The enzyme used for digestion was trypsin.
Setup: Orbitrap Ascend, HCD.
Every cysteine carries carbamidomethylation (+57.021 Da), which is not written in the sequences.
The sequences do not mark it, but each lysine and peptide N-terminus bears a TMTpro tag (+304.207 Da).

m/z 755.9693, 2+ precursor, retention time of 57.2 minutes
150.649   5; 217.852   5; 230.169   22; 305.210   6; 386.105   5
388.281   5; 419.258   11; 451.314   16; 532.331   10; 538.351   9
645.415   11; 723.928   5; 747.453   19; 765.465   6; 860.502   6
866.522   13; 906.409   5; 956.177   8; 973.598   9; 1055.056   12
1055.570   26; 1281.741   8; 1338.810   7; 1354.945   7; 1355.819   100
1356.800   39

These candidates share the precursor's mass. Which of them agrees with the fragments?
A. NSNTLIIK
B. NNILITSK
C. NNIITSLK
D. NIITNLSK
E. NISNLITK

Best fit: D
Count of matched b and y ions: 2 for A, 4 for B, 3 for C, 8 for D and 2 for E.

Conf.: 99%
Peaks accounted for: 305.21 [intact tag], 419.26 [b1], 451.31 [y1], 532.33 [b2], 538.35 [y2], 645.42 [b3], 747.45 [precursor-NH3++], 765.47 [y4], 860.50 [b5], 866.52 [y5], 973.60 [b6]